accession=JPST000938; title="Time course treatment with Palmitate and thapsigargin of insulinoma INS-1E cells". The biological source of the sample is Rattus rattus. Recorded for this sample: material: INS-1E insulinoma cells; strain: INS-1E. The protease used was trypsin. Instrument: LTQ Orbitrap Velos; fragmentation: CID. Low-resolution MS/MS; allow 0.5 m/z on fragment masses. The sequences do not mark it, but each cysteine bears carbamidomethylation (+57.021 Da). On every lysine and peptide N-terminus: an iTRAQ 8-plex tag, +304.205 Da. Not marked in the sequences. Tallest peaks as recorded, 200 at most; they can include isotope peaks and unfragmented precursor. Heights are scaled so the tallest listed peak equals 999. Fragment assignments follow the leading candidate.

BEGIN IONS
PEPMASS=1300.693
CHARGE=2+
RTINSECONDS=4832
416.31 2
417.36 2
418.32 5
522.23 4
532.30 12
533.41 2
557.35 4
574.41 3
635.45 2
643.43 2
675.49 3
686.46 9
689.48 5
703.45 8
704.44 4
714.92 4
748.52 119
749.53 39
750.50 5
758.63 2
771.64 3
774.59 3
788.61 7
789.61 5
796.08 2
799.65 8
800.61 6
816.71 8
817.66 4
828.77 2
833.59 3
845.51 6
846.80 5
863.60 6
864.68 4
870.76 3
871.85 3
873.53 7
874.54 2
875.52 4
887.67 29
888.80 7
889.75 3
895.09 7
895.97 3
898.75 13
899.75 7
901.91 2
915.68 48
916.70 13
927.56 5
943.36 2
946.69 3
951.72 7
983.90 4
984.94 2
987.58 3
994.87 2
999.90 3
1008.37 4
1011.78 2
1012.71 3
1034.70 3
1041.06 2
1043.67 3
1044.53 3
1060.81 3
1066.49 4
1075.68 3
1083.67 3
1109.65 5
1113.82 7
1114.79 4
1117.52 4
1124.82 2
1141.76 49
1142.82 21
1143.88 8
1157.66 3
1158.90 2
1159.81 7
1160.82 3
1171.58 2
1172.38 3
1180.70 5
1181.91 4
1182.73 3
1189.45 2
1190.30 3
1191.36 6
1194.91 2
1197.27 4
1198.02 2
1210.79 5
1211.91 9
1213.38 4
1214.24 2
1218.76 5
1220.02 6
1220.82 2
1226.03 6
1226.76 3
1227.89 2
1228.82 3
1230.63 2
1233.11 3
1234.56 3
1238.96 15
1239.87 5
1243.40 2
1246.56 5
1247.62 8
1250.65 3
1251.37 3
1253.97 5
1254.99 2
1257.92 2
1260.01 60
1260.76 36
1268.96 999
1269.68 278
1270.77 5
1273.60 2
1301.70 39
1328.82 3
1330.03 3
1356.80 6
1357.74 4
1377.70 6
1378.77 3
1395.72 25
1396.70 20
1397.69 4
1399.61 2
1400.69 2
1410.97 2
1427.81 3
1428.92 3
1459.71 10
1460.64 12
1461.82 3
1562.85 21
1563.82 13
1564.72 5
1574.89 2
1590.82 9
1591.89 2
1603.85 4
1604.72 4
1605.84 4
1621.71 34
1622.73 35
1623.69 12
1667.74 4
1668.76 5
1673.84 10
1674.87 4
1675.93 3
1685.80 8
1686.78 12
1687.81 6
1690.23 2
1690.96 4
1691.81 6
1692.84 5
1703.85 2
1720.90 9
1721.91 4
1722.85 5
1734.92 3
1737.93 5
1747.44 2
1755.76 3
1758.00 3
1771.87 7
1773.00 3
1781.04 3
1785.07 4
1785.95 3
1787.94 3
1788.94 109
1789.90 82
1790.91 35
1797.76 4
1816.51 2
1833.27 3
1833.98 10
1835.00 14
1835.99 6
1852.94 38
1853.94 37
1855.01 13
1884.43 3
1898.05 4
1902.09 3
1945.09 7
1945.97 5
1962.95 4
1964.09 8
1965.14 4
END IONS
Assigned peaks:
y6: 748.52
b5: 915.68
b7 +PE: 1141.76
b13: 1852.94
a5: 887.67
a11: 1562.85
y6 13C: 749.53
b5 13C: 916.70
b7 13C: 1142.82
b13 13C: 1853.94
Peptide: IRELVPESQAYM[+15.9949]DLLAFER
Assignment confidence: 0.60